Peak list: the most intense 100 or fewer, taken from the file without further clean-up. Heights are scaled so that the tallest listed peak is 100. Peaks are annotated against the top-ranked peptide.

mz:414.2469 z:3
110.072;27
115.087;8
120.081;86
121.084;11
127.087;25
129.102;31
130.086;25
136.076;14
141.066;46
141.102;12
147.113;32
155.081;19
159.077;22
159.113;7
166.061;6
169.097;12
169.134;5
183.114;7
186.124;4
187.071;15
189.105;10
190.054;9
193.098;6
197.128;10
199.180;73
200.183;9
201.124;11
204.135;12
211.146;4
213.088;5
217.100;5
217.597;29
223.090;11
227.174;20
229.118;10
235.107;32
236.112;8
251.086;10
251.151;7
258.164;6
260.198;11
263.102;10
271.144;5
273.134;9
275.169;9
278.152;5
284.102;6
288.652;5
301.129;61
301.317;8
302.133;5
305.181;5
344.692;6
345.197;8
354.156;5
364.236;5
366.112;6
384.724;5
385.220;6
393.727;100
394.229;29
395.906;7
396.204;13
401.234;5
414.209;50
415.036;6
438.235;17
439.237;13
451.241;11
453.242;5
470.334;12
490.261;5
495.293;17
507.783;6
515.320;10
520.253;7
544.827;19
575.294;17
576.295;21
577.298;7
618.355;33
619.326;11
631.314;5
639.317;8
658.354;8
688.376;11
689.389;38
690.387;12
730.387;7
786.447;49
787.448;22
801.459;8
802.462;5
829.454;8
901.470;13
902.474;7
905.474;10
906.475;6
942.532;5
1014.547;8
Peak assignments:
- y1-H2O+, 129.102
- y1-NH3+, 130.086
- y1+, 147.113
- a2+, 199.180
- a2+ iso1, 200.183
- b2+, 227.174
- y6++, 345.197
- y7-H2O++, 384.724
- y7-NH3++, 385.220
- y7++, 393.727
- y7++ iso1, 394.229
- y8++, 451.241
- y9++, 507.783
- y5+, 618.355
- y6+, 689.389
- y6+ iso1, 690.387
- y7+, 786.447
- y7+ iso1, 787.448
- y8+, 901.470
- y8+ iso1, 902.474
- y9+, 1014.547
Proposed peptide: LLIDPASLRDK (very high, 99%)
Modified residues: none; Monoisotopic mass: 1239.7187 Da; Precursor mass error: +0.1 ppm

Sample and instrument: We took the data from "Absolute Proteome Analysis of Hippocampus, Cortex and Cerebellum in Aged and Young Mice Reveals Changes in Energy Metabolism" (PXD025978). The sample was sourced from Mus musculus. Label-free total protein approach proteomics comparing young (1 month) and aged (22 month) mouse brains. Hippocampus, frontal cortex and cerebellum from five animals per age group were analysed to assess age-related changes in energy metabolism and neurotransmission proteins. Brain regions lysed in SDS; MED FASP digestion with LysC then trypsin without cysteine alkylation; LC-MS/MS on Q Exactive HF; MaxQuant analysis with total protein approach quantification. Recorded for this sample: strain: C57BL/10J; extract: SDS lysate, MED FASP LysC and trypsin digest. enzyme=trypsin. Fragmentation by HCD; spectra measured on Q Exactive HF.